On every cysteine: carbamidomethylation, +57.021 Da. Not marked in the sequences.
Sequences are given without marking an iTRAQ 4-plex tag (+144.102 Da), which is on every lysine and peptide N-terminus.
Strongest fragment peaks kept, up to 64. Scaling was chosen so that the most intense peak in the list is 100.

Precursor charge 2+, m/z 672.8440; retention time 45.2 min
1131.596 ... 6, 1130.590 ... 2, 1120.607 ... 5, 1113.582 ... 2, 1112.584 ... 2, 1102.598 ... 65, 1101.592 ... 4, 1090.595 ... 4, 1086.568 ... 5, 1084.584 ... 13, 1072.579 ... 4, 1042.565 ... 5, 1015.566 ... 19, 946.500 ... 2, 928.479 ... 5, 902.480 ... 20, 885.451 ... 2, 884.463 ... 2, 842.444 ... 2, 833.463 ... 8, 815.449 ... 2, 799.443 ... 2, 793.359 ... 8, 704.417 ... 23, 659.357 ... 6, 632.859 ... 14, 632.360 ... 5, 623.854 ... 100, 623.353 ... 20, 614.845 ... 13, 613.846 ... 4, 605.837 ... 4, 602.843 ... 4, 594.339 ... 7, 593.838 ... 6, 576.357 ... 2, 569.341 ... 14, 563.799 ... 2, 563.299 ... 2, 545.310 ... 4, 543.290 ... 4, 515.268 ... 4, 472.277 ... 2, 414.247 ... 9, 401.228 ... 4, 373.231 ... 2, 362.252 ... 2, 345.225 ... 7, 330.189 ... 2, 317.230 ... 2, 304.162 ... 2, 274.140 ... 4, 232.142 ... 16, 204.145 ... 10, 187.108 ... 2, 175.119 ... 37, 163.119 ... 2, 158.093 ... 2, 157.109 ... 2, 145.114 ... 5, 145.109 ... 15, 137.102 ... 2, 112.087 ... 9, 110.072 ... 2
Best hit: SLS(+79.97)EGAKER, probability 99%
Modifications: phosphorylation on S3
Error: +3.3 ppm
Backbone bonds with an ion: 7 of 8
From protein: Rootletin (Crocc, Q8CJ40)
Location: 1205-1213
Species: Mus musculus
Measured neutral mass: 1343.673 Da
Ion assignments:
1131.596 ... 6 <?>, 1130.590 ... 2 <?>, 1120.607 ... 5 <?>, 1113.582 ... 2 <?>, 1112.584 ... 2 <?>, 1102.598 ... 65 <?>, 1101.592 ... 4 <?>, 1090.595 ... 4 <?>, 1086.568 ... 5 <?>, 1084.584 ... 13 <?>, 1072.579 ... 4 <b8-H3PO4+>, 1042.565 ... 5 <?>, 1015.566 ... 19 <y8-H3PO4+>, 946.500 ... 2 <?>, 928.479 ... 5 <?>, 902.480 ... 20 <y7-H3PO4+>, 885.451 ... 2 <?>, 884.463 ... 2 <?>, 842.444 ... 2 <?>, 833.463 ... 8 <y6+>, 815.449 ... 2 <y6-H2O+>, 799.443 ... 2 <?>, 793.359 ... 8 <?>, 704.417 ... 23 <y5+>, 659.357 ... 6 <?>, 632.859 ... 14 <?>, 632.360 ... 5 <?>, 623.854 ... 100 <prec-H3PO4++>, 623.353 ... 20 <?>, 614.845 ... 13 <?>, 613.846 ... 4 <?>, 605.837 ... 4 <?>, 602.843 ... 4 <?>, 594.339 ... 7 <?>, 593.838 ... 6 <?>, 576.357 ... 2 <y3+>, 569.341 ... 14 <?>, 563.799 ... 2 <?>, 563.299 ... 2 <?>, 545.310 ... 4 <?>, 543.290 ... 4 <b4-H3PO4+>, 515.268 ... 4 <?>, 472.277 ... 2 <b7-H3PO4++>, 414.247 ... 9 <b3-H3PO4+>, 401.228 ... 4 <?>, 373.231 ... 2 <?>, 362.252 ... 2 <?>, 345.225 ... 7 <b2+>, 330.189 ... 2 <?>, 317.230 ... 2 <a2+>, 304.162 ... 2 <y2+>, 274.140 ... 4 <?>, 232.142 ... 16 <b1+>, 204.145 ... 10 <a1+>, 187.108 ... 2 <?>, 175.119 ... 37 <y1+>, 163.119 ... 2 <?>, 158.093 ... 2 <y1-NH3+>, 157.109 ... 2 <y1-H2O+>, 145.114 ... 5 <?>, 145.109 ... 15 <cleaved tag>, 137.102 ... 2 <?>, 112.087 ... 9 <R-NH3 immonium>, 110.072 ... 2 <?>

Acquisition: The sample analysed here came from Mus musculus. Conditions of this sample: material: primary astrocytes; extract: singly phosphorylated peptides; fraction: 2. Enzyme used for proteolysis: trypsin. Tandem mass spectra were obtained on Q Exactive.